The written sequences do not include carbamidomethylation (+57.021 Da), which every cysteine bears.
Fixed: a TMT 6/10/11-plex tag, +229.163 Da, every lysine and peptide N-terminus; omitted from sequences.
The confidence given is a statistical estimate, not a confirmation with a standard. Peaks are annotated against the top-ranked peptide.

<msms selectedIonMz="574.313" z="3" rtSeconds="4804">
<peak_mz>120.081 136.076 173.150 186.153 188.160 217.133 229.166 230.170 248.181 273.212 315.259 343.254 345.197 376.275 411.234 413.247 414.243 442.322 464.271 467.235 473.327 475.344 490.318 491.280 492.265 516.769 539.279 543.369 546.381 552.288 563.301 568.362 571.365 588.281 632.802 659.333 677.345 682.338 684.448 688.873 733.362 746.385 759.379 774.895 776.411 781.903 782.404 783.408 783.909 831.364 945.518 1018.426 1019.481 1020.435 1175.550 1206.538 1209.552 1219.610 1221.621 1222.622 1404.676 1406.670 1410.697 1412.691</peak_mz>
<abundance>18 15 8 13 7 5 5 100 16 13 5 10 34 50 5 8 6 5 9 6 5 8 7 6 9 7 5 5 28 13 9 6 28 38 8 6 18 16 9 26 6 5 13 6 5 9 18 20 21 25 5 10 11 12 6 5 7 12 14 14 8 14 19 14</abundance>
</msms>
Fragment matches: y1 376.275 | y2 475.344 | y3 546.381 | y6 945.518 | y10^2+ 688.873 | b1 345.197 | b2 492.265 | b3 563.301 | b4 677.345 | b5 776.411 | b8 1175.550 | b4-H2O 659.333 | a2 464.271 | F immonium 120.081 | Y immonium 136.076 | intact tag 230.170
Putative peptide: DFANVYVDAVK with a sodium ion in place of a proton (+21.982 Da) (unlocalised) [very likely]
Protein: Apolipoprotein A-I (Apoa1, Q00623)
Taxon: Mus musculus

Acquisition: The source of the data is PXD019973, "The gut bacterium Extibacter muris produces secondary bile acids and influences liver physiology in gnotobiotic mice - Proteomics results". Material from Mus musculus was analysed. The sample: material: liver. The proteins were cleaved with trypsin. The mass spectrometer used for acquisition was Q Exactive HF.